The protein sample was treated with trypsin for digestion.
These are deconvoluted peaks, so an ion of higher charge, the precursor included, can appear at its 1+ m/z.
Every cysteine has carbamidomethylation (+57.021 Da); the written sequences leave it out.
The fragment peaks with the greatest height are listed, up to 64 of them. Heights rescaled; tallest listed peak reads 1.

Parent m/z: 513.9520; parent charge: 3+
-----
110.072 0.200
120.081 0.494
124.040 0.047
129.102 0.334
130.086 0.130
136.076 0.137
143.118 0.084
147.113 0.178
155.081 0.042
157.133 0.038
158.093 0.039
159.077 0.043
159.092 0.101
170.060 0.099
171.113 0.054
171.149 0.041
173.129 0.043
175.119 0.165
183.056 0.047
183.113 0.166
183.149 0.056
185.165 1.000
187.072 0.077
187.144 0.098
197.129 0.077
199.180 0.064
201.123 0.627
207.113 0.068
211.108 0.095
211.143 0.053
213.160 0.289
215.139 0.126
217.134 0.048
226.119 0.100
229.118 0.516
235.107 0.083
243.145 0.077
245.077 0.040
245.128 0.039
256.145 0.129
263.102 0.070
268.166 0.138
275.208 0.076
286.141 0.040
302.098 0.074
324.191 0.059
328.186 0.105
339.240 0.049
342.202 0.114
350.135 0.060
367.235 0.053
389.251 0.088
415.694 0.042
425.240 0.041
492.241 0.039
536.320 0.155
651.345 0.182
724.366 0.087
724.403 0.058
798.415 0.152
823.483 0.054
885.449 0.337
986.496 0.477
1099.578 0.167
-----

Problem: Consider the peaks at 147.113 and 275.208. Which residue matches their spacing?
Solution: The step is 128.095; lysine (K) has residue mass 128.095 and matches it.

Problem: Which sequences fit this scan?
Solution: LVEVLTSFDFNKK
Estimated probability: 99%

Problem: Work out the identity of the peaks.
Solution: 185.165: a2+, 201.123: internal-VE-CO, 229.118: internal-VE, 120.081: imm. F, 986.496: y8+, 885.449: y7+, 129.102: y1-H2O+, 213.160: b2+, 651.345: y5+, 147.113: y1+, 1099.578: y9+, 536.320: y4+, 798.415: y6+, 130.086: y1-NH3+, 215.139: internal-LT, 342.202: b3+, 328.186: internal-VEV, 187.144: internal-LT-CO, 211.108: internal-VE-H2O, 389.251: y3+, 235.107: internal-SF, 197.129: internal-LT-H2O, 243.145: internal-NK, 275.208: y2+, 263.102: internal-FD, 207.113: internal-SF-CO, 350.135: internal-SFD, 324.191: b3-H2O+

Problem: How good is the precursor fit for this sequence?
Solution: Theory gives m/z 513.9521; the error is then -0.2 ppm.